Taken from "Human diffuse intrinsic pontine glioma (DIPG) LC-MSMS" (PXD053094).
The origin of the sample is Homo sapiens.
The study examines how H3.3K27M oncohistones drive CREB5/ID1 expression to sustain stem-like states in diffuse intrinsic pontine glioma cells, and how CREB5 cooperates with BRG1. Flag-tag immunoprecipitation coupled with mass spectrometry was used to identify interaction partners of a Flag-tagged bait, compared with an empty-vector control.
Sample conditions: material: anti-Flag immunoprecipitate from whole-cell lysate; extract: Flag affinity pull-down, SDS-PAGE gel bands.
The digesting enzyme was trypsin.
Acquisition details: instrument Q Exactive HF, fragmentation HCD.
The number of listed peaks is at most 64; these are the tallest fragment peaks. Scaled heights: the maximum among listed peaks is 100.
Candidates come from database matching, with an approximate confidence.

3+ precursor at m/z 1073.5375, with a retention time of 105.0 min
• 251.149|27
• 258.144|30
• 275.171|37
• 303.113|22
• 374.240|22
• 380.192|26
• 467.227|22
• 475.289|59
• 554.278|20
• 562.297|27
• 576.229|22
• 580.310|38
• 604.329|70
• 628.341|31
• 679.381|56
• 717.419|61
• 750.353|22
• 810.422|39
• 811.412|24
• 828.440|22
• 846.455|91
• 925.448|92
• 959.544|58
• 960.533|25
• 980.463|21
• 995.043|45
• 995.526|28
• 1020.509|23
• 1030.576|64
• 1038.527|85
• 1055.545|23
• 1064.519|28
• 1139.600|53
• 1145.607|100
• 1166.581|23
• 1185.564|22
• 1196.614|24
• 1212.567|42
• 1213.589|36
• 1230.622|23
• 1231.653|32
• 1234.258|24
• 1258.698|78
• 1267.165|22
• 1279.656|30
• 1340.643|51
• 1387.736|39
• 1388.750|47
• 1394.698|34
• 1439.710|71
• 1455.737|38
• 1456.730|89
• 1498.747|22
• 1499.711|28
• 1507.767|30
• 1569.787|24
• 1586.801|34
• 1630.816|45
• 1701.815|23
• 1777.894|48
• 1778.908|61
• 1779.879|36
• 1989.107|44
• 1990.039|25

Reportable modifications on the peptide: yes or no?
Yes, namely oxidation on M7 and carbamidomethylation on C10.

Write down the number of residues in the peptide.
It contains 27 residues.

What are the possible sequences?
IHESIVM[Oxidation]DLC[Carbamidomethyl]QVFDQELDALEIETVQK
Chance of being right: 90%

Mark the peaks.
b2 (251.15) | y2-NH3 (258.14) | y2 (275.17) | y3 (374.24) | b3 (380.19) | b4 (467.23) | y4 (475.29) | b5-H2O (562.30) | b5 (580.31) | y5 (604.33) | b6 (679.38) | y6 (717.42) | y7-H2O (828.44) | y7 (846.46) | y8 (959.54) | y9 (1030.58) | y10 (1145.61) | y11 (1258.70) | y12 (1387.74) | y12 13C (1388.75) | y13-NH3 (1498.75) | y14 (1630.82) | y15 (1777.89) | y15 13C (1778.91)